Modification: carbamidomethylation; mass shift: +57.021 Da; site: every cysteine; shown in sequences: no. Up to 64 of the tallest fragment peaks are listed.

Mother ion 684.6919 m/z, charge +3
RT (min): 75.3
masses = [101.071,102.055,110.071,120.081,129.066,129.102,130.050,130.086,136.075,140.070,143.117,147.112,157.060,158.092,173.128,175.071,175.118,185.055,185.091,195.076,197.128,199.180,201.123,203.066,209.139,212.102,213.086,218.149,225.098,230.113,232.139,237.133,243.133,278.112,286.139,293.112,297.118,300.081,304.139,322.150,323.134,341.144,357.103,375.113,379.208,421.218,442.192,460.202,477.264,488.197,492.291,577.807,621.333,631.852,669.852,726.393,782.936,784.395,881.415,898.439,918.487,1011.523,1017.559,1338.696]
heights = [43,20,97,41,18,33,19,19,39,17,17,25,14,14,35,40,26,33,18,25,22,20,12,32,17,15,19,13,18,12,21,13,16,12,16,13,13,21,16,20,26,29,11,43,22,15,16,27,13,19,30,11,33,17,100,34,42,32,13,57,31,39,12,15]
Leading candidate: DSDGIIIPSHVAQLETGTAK
P(correct): 99%
Runners-up: none
Modifications: none | Molecular formula: C88H146N24O32 | Monoisotopic mass: 2051.0535 Da | Precursor mass error: +0.2 ppm | Intensity explained: 57% | Backbone bonds with an ion: 11 of 19 | Observed mass: 2051.054 Da | Order taken from the database: D1-S2, D3-G4, P8-S9, A12-E15, T16-T18
Peak identities:
y(13)^2+	669.852
immonium H	110.071
b(4)	375.113
immonium Q	101.071
y(15)^2+	782.936
a(2)	175.071
y(14)^2+	726.393
b(2)-18	185.055
y(1)-18	129.102
b(2)	203.066
y(9)	918.487
a(5)	460.202
y(1)	147.112
b(3)-18	300.081
int PSH	322.150
immonium E	102.055
y(1)-17	130.086
b(5)	488.197
int PS	185.091
int SH	225.098
int HV-28	209.139
int PSH-18	304.139
int DGI	286.139
int LE	243.133
int GTA-18	212.102
y(13)	1338.696
int PSHV	421.218
y(2)	218.149
y(5)	477.264
int HV	237.133
y(2)-17	201.123
y(10)	1017.559
int GTA	230.113
b(4)-18	357.103
y(11)^2+	577.807

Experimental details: The sample was taken from Brugia malayi. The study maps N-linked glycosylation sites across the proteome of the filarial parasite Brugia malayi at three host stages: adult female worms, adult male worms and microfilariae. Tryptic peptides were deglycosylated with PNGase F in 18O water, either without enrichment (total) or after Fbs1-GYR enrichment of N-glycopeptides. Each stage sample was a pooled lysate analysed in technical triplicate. Conditions of this sample: material: microfilariae; time: microfilariae; treatment: PNGase F deglycosylation in 18O water; extract: total tryptic peptides (no enrichment). Proteolysis: trypsin. Instrument: Q Exactive, HCD.